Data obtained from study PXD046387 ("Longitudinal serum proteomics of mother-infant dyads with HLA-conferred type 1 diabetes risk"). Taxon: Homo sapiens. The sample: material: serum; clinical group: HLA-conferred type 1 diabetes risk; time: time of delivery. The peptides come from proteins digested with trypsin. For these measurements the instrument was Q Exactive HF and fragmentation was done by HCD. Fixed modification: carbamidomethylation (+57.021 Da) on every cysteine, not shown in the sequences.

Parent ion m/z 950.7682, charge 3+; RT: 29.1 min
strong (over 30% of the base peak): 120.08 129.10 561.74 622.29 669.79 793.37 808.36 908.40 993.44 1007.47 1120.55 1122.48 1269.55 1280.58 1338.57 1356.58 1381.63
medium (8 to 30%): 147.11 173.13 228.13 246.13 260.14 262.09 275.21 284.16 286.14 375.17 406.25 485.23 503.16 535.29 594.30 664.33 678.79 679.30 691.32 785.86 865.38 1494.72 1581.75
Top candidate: ADVQAHGEGQEFSITCLVDEEEMKK
Estimated confidence: almost certain
Mods: only the fixed ones
Molecular formula: C119H188N32O45S2
Theoretical neutral mass: 2849.2848 Da
Intensity explained: 94%
Neutral mass: 2849.283 Da
Stretches of unproven order: A1-V3, Q4-A5, G7-E8
Fragment ions:
- 1007.47: y8
- 908.40: y7
- 1381.63: y11
- 120.08: imm. F
- 1122.48: b11
- 1120.55: y9
- 1280.58: y10
- 793.37: y6
- 1338.57: b13-H2O
- 993.44: b10
- 129.10: y1-H2O
- 808.36: b8
- 669.79: b13-H2O^2
- 622.29: b6
- 1356.58: b13
- 1269.55: b12
- 561.74: b11^2
- 262.09: internal-TC
- 406.25: y3
- 275.21: y2
- 678.79: b13^2
- 664.33: y5
- 691.32: y11^2
- 535.29: y4
- 375.17: internal-ITC
- 503.16: internal-DEEE
- 147.11: y1
- 1581.75: y13
- 865.38: b9
- 286.14: b3
- 260.14: internal-MK
- 594.30: a6
- 1494.72: y12
- 485.23: b5
- 228.13: internal-VQ
- 785.86: b15^2